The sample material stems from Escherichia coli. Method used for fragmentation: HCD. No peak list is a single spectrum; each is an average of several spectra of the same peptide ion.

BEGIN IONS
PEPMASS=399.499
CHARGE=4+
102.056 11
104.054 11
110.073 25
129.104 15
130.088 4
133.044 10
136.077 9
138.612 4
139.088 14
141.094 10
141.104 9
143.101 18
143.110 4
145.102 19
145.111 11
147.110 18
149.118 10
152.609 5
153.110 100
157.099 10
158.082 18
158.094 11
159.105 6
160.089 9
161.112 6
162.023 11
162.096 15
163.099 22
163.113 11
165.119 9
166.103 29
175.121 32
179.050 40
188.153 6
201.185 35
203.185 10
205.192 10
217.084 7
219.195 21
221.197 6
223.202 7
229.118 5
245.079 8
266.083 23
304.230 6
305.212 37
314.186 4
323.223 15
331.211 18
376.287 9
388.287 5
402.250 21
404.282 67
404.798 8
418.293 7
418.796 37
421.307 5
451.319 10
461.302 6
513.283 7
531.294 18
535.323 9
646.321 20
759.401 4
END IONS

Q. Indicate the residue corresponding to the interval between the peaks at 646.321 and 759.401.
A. The gap equals 113.080 and corresponds to leucine or isoleucine (L/I), which has a residue mass of 113.084.

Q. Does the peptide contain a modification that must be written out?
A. Modified: yes (an iTRAQ 8-plex tag on the N-terminus and an iTRAQ 8-plex tag on K2).

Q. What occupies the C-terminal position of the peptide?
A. Arginine, i.e. R.

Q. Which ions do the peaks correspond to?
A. 175.121 y(1) +R | 331.211 y(3) +GV | 402.250 y(4) +A | 531.294 y(5) +E | 646.321 y(6) +D | 759.401 y(7) +L | 404.282 b(1) +[iTRAQ8plex]-V | 418.796 b(2)++ +K[iTRAQ8plex] | 158.094 y(1)-NH3 | 314.186 y(3)-NH3 | 513.283 y(5)-H2O | 376.287 a(1) | 102.056 imm. E | 305.212 tag ion

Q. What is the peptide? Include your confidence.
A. [iTRAQ8plex]-VK[iTRAQ8plex]LDEAGVR, firm

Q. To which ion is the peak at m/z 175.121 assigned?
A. The ion observed at m/z 175.121 is y(1). It represents the last residue (R), charge 1+.

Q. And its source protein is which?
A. Succinate--CoA ligase [ADP-forming] subunit alpha (sucD, P0AGE9), residues 110 to 118.

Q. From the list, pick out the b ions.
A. b1 and b2.